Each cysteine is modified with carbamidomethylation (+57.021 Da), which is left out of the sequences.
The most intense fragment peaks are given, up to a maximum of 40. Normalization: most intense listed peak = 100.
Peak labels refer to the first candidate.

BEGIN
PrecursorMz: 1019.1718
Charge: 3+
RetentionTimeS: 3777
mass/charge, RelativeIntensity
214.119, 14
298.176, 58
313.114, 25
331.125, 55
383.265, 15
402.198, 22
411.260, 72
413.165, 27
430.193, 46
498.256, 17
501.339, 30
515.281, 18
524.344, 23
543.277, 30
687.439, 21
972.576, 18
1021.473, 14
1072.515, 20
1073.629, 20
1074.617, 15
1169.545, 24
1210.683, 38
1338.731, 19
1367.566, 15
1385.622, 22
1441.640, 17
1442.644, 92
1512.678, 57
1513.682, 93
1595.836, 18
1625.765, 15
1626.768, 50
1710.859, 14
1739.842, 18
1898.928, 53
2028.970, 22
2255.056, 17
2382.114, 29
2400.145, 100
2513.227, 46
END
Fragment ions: 501.339: y4 | 687.439: y6 +SV | 972.576: y9 +GEV | 1073.629: y10 +T | 1210.683: y11 +H | 1338.731: y13 +GA | 1595.836: y15 +EQ | 1710.859: y16 +D | 1898.928: y18 +ST | 1072.515: y20(2+) +NM | 2400.145: y23 +GAQ | 2513.227: y24 +L | 331.125: b3 +NTN(+0.98) | 430.193: b4 +V | 543.277: b5 +L | 2255.056: y21-NH3 | 2382.114: y23-H2O | 313.114: b3-H2O | 413.165: b4-NH3 | 1442.644: b14-H2O | 402.198: a4 | 515.281: a5 | 383.265: internal VLLG
Top candidate: NTN(+0.98)VLLGAQNMSTDEQGAHTGEVSVLQLK (prob. 85%) / N(+0.98)TNVLLGAQNMSTDEQGAHTGEVSVLQLK (prob. 10%)
Modifications: deamidation on N3 | Calculated monoisotopic mass: 3054.4928 Da | Precursor mass error: +0.3 ppm | Bonds covered: 14 of 28 | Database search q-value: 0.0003 | Source protein: Triosephosphate isomerase (tpiA, A0A0B7GU76) | Residues: 55-83 | Residues whose order the peaks leave open: N1-N3, G7-Q9, N10-M11, S12-T13, E15-Q16, G17-A18, G21-V23, S24-V25, L26-K29

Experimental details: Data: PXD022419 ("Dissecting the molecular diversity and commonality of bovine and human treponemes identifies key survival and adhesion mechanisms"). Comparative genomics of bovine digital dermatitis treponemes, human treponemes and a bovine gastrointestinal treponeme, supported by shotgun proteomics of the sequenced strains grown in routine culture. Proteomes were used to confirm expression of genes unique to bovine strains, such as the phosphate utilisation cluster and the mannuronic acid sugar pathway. Conditions of this sample: organism: Treponema phagedenis; material: cell pellet. The enzyme used for digestion was trypsin. The mass spectrometer used for acquisition was Q Exactive.